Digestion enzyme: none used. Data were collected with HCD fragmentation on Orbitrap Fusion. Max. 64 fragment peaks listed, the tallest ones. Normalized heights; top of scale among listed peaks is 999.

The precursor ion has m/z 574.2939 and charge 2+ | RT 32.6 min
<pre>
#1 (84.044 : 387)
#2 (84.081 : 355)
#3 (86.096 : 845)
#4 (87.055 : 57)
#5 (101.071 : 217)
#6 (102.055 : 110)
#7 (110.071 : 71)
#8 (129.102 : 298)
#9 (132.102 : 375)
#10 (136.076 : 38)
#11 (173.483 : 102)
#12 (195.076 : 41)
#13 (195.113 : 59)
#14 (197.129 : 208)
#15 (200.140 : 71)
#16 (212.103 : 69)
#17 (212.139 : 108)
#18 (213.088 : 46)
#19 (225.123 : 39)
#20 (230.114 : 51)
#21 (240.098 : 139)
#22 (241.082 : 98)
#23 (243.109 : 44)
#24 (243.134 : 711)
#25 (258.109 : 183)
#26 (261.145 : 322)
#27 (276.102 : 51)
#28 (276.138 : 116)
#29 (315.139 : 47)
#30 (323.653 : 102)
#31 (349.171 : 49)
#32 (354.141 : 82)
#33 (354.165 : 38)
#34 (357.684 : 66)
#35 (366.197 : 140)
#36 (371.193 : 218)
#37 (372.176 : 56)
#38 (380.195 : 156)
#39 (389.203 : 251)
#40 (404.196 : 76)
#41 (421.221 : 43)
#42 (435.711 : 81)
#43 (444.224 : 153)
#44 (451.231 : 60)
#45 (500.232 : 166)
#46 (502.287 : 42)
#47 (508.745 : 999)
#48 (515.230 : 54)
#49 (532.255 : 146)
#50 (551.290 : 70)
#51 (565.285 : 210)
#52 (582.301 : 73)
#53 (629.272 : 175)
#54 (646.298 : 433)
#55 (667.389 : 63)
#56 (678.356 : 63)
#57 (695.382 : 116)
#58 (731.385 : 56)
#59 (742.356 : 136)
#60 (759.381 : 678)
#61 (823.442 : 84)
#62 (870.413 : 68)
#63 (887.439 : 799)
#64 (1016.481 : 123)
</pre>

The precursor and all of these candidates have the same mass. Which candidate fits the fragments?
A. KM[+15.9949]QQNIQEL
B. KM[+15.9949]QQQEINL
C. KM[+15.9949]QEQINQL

A, which is KM[+15.9949]QQNIQEL. How many b and y ions does each candidate match? 15 for A, 6 for B and 5 for C.

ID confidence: 99%
Matched peaks:
84.04 → imm E-18
84.08 → imm K-17
86.10 → imm L/I
87.06 → imm N
101.07 → imm Q
102.06 → imm E
132.10 → y1
212.14 → b2-64
230.11 → int(QE-28)
240.10 → int(QE-18)
243.11 → int(QN)
243.13 → y2-18
258.11 → int(QE)
261.15 → y2
276.10 → int(M[+15.9949]Q)
276.14 → b2
315.14 → b5-17^2+
323.65 → b5^2+
371.19 → y3-18
372.18 → y3-17
380.20 → b6^2+
389.20 → y3
404.20 → b3
435.71 → b7-17^2+
444.22 → b7^2+
500.23 → b8-17^2+
502.29 → y4
508.75 → b8^2+
515.23 → b4-17
532.26 → b4
565.29 → precursor-18^2+
582.30 → b5-64
629.27 → b5-17
646.30 → b5
695.38 → b6-64
731.39 → a6
742.36 → b6-17
759.38 → b6
823.44 → b7-64
870.41 → b7-17
887.44 → b7
1016.48 → b8